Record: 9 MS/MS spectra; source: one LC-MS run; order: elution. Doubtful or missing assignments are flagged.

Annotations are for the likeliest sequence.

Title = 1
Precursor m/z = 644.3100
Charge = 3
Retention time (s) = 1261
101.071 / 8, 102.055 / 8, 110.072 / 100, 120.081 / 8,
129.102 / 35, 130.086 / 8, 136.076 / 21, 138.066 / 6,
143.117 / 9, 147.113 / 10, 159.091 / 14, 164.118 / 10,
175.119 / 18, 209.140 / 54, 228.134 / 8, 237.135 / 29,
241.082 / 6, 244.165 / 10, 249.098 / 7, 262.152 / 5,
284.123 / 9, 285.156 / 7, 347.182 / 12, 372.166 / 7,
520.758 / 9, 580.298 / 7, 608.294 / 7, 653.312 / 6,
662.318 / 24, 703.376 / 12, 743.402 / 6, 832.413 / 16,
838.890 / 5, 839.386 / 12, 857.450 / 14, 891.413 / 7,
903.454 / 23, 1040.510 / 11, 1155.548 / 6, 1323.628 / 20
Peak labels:
101.071	Imm-Q
102.055	Imm-E
110.072	Imm-H
159.091	Imm-W
175.119	y1
209.140	a2
228.134	int VQ
237.135	b2
262.152	y2
284.123	int PAD
285.156	int VQG
347.182	b3-H2O
372.166	int QGW
520.758	y8^2
580.298	a5
608.294	b5
653.312	y11-H2O^2
662.318	y11^2
703.376	y5
832.413	y6
838.890	y14-H2O^2
839.386	y14-NH3^2
891.413	b8
903.454	y7
1040.510	y8
1155.548	y9
1323.628	y11
Peptide matches:
#1 HVQGWPADHAEK[+114.0317]QASR, probability 85%
Stretches of unproven order: H1-V2, Q3-W5, P6-A7, K12-A14

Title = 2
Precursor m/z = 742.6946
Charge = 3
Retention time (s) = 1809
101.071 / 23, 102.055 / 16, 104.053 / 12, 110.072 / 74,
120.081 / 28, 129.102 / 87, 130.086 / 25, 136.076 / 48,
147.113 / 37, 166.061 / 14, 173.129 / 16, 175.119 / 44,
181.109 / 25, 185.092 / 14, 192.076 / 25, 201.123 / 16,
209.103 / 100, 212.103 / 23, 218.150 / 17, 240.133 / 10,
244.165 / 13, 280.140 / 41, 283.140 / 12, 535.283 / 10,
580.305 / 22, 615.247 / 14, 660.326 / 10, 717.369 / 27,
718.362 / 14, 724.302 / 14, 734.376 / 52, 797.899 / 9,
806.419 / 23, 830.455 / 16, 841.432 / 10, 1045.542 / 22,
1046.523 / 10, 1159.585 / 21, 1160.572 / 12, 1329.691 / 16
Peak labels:
101.071	Imm-Q
110.072	Imm-H
136.076	Imm-Y
175.119	y1
181.109	a2
209.103	b2
212.103	int PN
280.140	b3
283.140	int PNA
580.305	y3
615.247	b6
717.369	y4
797.899	y13-NH3^2
806.419	y13^2
830.455	y5
1045.542	y7
1159.585	y8
1329.691	y10
Peptide matches:
#1 AHAYGDPNAGLNSQLHYK[+114.0317]R, probability 90%
Stretches of unproven order: A1-H2, Y4-D6, P7-A9, G10-L11, S13-Q14, Y17-K18

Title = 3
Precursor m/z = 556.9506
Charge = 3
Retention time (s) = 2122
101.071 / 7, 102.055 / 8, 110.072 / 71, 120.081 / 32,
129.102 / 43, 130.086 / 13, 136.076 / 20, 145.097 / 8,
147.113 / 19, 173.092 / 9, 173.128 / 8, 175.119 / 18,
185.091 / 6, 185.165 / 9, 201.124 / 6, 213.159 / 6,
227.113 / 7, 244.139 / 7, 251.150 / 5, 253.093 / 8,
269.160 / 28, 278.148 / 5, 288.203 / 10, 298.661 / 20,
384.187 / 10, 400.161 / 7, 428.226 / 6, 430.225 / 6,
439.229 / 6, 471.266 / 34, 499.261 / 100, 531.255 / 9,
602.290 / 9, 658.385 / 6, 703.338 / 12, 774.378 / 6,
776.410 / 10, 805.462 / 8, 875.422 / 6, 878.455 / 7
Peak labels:
110.072	Imm-H
120.081	Imm-F
145.097	int TA-CO
173.092	int TA
185.091	int PS
227.113	b2-NH3
244.139	b2
251.150	y2-H2O
253.093	int DH
269.160	y2
298.661	b6^2
384.187	y3
400.161	int FDH
428.226	b4
439.229	b9-H2O^2
471.266	a5
499.261	b5
531.255	y4
602.290	y5
703.338	y6
774.378	y7
776.410	b8-H2O
875.422	y8
Peptide matches:
#1 SRPSAPPTTATAFDHL, probability 99%
Stretches of unproven order: S1-R2, P3-S4, P7-T8, H15-L16

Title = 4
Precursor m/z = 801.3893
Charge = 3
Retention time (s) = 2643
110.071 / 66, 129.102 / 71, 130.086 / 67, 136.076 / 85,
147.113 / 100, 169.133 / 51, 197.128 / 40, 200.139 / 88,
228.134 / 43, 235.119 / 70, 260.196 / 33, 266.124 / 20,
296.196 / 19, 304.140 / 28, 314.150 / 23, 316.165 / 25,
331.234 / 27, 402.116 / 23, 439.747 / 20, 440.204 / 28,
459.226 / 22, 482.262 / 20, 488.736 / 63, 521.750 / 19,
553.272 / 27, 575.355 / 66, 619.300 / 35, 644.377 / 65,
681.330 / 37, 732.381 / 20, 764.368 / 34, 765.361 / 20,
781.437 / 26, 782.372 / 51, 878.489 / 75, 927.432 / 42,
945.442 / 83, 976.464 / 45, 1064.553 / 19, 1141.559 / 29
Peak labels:
110.071	Imm-H
129.102	y1-H2O
130.086	y1-NH3
136.076	Imm-Y
147.113	y1
169.133	int PV-CO
197.128	int PV
200.139	a2
228.134	b2
235.119	int PH
260.196	y2
266.124	int HQ
296.196	int PVV
316.165	int PFA
331.234	y3
402.116	int PHS[+79.9663]
439.747	y8-H3PO4^2
482.262	int PVVAD
488.736	y8^2
521.750	b9^2
553.272	b5
575.355	y5
644.377	y6-H3PO4
681.330	b6
764.368	b7-H2O
781.437	y7-H3PO4
782.372	b7
878.489	y8-H3PO4
927.432	b8-H2O
945.442	b8
976.464	y8
1064.553	y10-H3PO4
1141.559	b10
Peptide matches:
#1 NLSTHQTYPVVADPHS[+79.9663]PFAIK, probability 98%
Stretches of unproven order: N1-L2, S3-H5, V11-D13, P14-S16, P17-F18

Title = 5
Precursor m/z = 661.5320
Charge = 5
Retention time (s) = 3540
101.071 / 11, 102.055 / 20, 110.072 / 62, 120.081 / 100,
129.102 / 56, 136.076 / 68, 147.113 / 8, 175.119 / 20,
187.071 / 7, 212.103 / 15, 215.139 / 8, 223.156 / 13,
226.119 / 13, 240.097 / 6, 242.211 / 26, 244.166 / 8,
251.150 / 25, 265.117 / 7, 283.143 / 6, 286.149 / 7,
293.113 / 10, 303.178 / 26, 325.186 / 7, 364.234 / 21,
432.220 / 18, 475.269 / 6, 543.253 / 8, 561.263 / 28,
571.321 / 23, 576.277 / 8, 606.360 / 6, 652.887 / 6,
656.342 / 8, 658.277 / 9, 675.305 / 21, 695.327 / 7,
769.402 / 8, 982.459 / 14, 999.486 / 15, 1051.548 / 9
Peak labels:
101.071	Imm-Q
102.055	Imm-E
110.072	Imm-H
120.081	Imm-F
136.076	Imm-Y
175.119	y1
187.071	b2
212.103	int PN
223.156	int LH-CO
251.150	int LH
265.117	int YE-CO
286.149	y2-NH3
293.113	int YE
303.178	y2
325.186	int LPN
364.234	int ILH
432.220	y3
543.253	y4-H2O
561.263	y4
576.277	b5
658.277	y5-NH3
675.305	y5
982.459	y8-NH3
999.486	y8
Peptide matches:
#1 ADNKFNKEQQNAFYEILHLPNLNEEQR selected as M+1, probability 50%
#2 ADNKFNKEQQN[+0.9840]AFYEILHLPNLNEEQR, probability 15%
#3 ADNKFN[+0.9840]KEQQNAFYEILHLPNLNEEQR, probability 10%

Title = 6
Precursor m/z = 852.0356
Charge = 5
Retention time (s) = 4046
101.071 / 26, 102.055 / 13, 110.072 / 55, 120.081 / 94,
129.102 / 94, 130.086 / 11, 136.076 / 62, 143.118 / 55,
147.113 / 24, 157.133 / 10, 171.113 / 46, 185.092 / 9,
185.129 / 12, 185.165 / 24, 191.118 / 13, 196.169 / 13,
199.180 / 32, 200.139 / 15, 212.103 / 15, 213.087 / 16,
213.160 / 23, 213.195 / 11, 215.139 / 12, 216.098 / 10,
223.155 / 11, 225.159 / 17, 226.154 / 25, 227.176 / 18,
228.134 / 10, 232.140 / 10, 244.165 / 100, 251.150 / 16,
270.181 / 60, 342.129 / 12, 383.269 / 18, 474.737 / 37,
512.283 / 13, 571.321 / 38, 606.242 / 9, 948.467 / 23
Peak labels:
101.071	Imm-Q
102.055	Imm-E
136.076	Imm-Y
143.118	a2
171.113	b2
571.321	y5
Peptide matches:
#1 AVIGSTYMLTQDEVLWEKELPPGVEELLN[+0.9840]KGQDPLADR selected as M+1, probability 25%
#2 AVIGSTYMLTQDEVLWEKELPPGVEELLNKGQDPLADR selected as M+2, probability 15%
#3 AVIGSTYMLTQ[+0.9840]DEVLWEKELPPGVEELLNKGQDPLADR selected as M+1, probability 10%
#4 AVIGSTYMLTQDEVLWEKELPPGVEELLNKGQ[+0.9840]DPLADR selected as M+1, probability 5%
A deamidated peptide is hard to tell from a heavier isotope of the unmodified one.

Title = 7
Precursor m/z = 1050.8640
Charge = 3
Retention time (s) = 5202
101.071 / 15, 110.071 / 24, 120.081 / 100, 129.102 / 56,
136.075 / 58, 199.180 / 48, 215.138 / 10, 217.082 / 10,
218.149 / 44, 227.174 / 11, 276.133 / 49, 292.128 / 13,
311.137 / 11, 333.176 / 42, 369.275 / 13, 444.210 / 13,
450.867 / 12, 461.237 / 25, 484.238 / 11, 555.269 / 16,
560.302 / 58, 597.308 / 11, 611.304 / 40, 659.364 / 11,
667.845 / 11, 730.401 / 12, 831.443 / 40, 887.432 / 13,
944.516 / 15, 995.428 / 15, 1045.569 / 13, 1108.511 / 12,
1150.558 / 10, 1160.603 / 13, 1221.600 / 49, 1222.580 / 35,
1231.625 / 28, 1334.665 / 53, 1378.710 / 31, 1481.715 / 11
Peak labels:
101.071	Imm-Q
110.071	Imm-H
120.081	Imm-F
129.102	y1-H2O
136.075	Imm-Y
199.180	a2
215.138	int TL
217.082	int DT
218.149	y2
227.174	b2
276.133	int FQ
292.128	int QY
311.137	int YF
333.176	y3
444.210	y4-NH3
461.237	y4
560.302	y5
611.304	b11^2
659.364	y6
667.845	b12^2
730.401	y7
831.443	y8
944.516	y9
1045.569	y10
1150.558	b10
1160.603	y11
1221.600	b11
1231.625	y12
1334.665	b12
1378.710	y13
Peptide matches:
#1 ILGMEVHQQNALFQYFADTLTAVVQN[+0.9840]AK, probability 99%
Stretches of unproven order: G3-N10, F13-Y15, A27-K28

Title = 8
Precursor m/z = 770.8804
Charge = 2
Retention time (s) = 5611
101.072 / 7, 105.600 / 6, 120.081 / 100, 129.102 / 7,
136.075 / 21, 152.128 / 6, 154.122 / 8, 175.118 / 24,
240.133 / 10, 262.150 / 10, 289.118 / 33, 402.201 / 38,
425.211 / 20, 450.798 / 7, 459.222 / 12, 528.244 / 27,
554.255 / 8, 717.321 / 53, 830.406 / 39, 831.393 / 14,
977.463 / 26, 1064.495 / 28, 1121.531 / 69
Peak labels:
136.075	Imm-Y
175.118	y1
262.150	y2
977.463	b8
1064.495	b9
Peptide matches:
#1 YNRSDIMPSGRSR selected as M+2, probability 70%

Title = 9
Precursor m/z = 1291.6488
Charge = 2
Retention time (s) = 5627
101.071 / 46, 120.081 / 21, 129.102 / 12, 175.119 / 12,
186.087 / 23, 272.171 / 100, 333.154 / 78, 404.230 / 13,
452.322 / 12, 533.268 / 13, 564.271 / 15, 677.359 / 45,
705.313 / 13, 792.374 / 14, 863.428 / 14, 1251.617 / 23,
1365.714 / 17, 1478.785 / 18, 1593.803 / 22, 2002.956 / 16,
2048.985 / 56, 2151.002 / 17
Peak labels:
101.071	Imm-Q
120.081	Imm-F
175.119	y1
186.087	int GQ
272.171	y2
333.154	b3
533.268	b5
564.271	y4
677.359	y5
792.374	y6
863.428	y7
1365.714	y11
1478.785	y12
1593.803	y13
Peptide matches:
#1 FGQVTPMEVDILFQ[+0.9840]LADLYEPR, probability 60%

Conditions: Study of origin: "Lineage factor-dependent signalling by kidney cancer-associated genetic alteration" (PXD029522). The sample was obtained from Homo sapiens. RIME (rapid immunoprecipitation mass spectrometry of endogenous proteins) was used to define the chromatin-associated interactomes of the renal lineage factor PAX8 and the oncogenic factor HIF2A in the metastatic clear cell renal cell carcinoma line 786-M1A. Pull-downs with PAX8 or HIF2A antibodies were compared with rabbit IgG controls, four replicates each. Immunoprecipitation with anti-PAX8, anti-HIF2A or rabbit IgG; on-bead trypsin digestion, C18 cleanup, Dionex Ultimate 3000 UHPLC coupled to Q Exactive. Sample conditions: material: cells; health: clear cell renal cell carcinoma; treatment: anti-PAX8 pull-down. The peptides result from digestion with trypsin. MS/MS on Q Exactive, fragmentation by HCD.